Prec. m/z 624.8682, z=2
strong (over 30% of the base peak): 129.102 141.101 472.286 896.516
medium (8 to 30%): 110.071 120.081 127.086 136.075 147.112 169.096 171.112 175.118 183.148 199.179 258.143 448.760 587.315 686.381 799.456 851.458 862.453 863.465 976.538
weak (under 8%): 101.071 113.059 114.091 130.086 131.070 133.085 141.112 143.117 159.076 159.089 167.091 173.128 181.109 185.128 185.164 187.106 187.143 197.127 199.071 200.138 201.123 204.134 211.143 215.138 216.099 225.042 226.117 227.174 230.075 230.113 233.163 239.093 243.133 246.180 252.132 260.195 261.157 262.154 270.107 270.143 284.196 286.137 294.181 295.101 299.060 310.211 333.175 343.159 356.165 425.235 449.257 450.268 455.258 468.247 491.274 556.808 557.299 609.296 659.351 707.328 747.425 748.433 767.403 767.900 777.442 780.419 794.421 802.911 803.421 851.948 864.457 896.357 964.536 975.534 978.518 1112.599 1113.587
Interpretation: [Gln->pyro-Glu]-QLKPLVDPISR
Est. probability: 99%
Runners-up: -
Formula: C57H97N15O16
Intensity explained: 28%
Cleavages seen: 7 of 10
Precursor neutral mass: 1247.722 Da
Stretches of unproven order: Q1-K3, P8-I9
Fragment matches:
m/z 175.118: y1+
m/z 262.154: y2+
m/z 472.286: y4+
m/z 587.315: y5+
m/z 686.381: y6+
m/z 799.456: y7+
m/z 896.516: y8+
m/z 448.760: y8++
m/z 450.268: b4+
m/z 777.442: b7+
m/z 455.258: y4-NH3+
m/z 197.127: a2+
m/z 310.211: int PLV
m/z 425.235: int PLVD
m/z 101.071: immonium Q

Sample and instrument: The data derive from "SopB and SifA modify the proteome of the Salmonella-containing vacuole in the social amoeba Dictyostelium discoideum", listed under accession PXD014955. Organisms in this study: Dictyostelium discoideum and Salmonella enterica subsp. enterica serovar Typhimurium str. 14028S. Proteins were subjected to digestion with trypsin. Fragmentation: HCD; instrument: Q Exactive.